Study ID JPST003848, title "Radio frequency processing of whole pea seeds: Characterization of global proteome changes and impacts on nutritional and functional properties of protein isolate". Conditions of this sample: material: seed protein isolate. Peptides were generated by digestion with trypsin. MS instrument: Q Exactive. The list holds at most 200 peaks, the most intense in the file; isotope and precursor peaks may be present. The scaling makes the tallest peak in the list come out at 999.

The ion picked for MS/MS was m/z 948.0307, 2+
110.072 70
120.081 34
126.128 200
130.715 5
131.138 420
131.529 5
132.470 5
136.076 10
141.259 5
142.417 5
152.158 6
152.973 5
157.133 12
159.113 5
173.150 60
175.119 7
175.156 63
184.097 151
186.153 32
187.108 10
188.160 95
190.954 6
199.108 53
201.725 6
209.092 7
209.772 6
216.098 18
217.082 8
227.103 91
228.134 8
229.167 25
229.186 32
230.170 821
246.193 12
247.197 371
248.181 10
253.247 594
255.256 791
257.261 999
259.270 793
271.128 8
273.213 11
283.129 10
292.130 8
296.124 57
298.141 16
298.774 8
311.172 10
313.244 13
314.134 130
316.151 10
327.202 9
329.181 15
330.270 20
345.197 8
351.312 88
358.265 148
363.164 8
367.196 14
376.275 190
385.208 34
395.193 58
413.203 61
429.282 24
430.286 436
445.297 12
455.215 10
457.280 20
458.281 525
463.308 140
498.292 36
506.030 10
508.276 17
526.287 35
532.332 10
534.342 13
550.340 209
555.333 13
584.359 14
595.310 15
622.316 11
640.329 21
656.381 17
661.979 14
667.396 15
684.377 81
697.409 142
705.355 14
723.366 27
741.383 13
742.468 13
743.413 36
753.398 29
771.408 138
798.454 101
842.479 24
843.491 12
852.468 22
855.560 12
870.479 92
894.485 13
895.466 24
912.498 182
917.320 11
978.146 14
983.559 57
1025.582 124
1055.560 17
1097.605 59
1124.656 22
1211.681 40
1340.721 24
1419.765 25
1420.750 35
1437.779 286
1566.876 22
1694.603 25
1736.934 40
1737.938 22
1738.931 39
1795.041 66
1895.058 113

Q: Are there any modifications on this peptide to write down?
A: Yes, modified as follows: a TMT 6/10/11-plex tag on the N-terminus, succinylation on K1 and a TMT 6/10/11-plex tag on K12.

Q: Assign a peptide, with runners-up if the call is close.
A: (+229.16)-K(+100.02)PESVLNTFSSK(+229.16)
Confidence in the match: fairly high, 90%

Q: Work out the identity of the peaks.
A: 376.275 y(1)+ +K(+229.16); 463.308 y(2)+ +S; 550.340 y(3)+ +S; 697.409 y(4)+ +F; 798.454 y(5)+ +T; 912.498 y(6)+ +N; 1025.582 y(7)+ +L; 1124.656 y(8)+ +V; 1211.681 y(9)+ +S; 1340.721 y(10)+ +E; 1437.779 y(11)+ +P; 458.281 b(1)+ +(+229.16)-K(+100.02); 555.333 b(2)+ +P; 684.377 b(3)+ +E; 771.408 b(4)+ +S; 870.479 b(5)+ +V; 983.559 b(6)+ +L; 1097.605 b(7)+ +N; 358.265 y(1)-H2O+; 445.297 y(2)-H2O+; 532.332 y(3)-H2O+; 894.485 y(6)-H2O+; 895.466 y(6)-NH3+; 1419.765 y(11)-H2O+; 1420.750 y(11)-NH3+; 753.398 b(4)-H2O+; 852.468 b(5)-H2O+; 430.286 a(1)+; 656.381 a(3)+; 743.413 a(4)+; 842.479 a(5)+; 1895.058 precursor+; 296.124 internal-PES-H2O; 298.141 internal-ESV-H2O; 311.172 internal-LNT-H2O; 314.134 internal-PES; 316.151 internal-ESV; 327.202 internal-VLN; 329.181 internal-LNT; 363.164 internal-NTF; 413.203 internal-PESV; 526.287 internal-PESVL; 640.329 internal-PESVLN; 120.081 immonium F; 230.170 intact tag; 126.128 tag reporter; 131.138 tag reporter

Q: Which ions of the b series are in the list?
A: b1, b2, b3, b4, b5, b6 and b7.

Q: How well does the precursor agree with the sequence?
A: Compared with the calculated m/z (948.0299), the error amounts to +0.8 ppm.